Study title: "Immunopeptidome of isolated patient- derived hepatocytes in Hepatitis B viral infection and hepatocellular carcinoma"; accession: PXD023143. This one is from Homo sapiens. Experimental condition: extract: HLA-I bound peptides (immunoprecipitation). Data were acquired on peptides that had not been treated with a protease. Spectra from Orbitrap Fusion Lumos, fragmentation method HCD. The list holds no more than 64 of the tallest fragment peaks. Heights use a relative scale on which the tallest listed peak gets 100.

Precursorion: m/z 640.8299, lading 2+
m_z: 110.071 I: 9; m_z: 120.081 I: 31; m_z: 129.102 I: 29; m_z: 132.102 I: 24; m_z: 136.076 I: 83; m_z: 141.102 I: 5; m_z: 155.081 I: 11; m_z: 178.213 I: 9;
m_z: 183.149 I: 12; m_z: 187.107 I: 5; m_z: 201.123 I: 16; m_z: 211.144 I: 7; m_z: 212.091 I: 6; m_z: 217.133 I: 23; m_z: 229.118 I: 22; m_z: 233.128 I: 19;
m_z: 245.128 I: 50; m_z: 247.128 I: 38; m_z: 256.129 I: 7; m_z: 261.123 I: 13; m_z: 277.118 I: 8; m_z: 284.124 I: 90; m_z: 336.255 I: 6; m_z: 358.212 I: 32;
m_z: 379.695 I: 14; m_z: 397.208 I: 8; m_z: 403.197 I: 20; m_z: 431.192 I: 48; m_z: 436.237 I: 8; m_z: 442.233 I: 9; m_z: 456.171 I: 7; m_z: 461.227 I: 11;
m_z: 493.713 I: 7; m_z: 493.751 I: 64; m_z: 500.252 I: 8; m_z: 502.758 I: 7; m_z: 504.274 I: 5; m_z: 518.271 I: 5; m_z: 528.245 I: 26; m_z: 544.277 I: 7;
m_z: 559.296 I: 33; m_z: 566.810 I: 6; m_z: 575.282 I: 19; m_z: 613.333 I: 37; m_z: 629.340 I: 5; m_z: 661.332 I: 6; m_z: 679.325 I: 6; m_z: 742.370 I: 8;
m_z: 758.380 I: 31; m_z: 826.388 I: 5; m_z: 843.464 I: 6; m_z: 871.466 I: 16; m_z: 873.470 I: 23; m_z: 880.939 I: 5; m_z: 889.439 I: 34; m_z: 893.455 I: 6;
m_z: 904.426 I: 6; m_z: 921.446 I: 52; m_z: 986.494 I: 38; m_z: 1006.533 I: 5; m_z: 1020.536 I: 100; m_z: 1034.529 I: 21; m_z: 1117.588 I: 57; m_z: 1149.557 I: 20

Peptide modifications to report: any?
No, none to report.

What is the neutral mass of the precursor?
In daltons, 1279.645, from (m/z − 1.00728) × 2.

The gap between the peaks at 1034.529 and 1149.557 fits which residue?
The gap is 115.028, which matches aspartate (D), residue mass 115.027.

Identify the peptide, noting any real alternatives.
1. YPFDRLEIDL | 0.99

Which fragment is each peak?
F immonium at 120.08, y1 at 132.10, Y immonium at 136.08, int(PF-CO) at 217.13, y2-H2O at 229.12, a2 at 233.13, int(PF) at 245.13, y2 at 247.13, b2 at 261.12, b7²⁺ at 461.23, y9²⁺ at 559.30, b9²⁺ at 575.28, int(PFDRL) at 629.34, b5 at 679.33, int(PFDRLE) at 758.38, y7 at 873.47, a7 at 893.46, b7-NH3 at 904.43, b7 at 921.45, a8 at 1006.53, y8 at 1020.54, b8 at 1034.53, y9 at 1117.59, b9 at 1149.56

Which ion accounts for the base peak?
The signal at m/z 1020.536 is annotated y8: the last 8 residues (FDRLEIDL), charge 1+.

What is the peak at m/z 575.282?
Peak at m/z 575.282, assigned b9²⁺: the first 9 residues (YPFDRLEID), charge 2+.

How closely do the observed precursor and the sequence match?
Since the calculated m/z is 640.8297, the error works out to +0.3 ppm.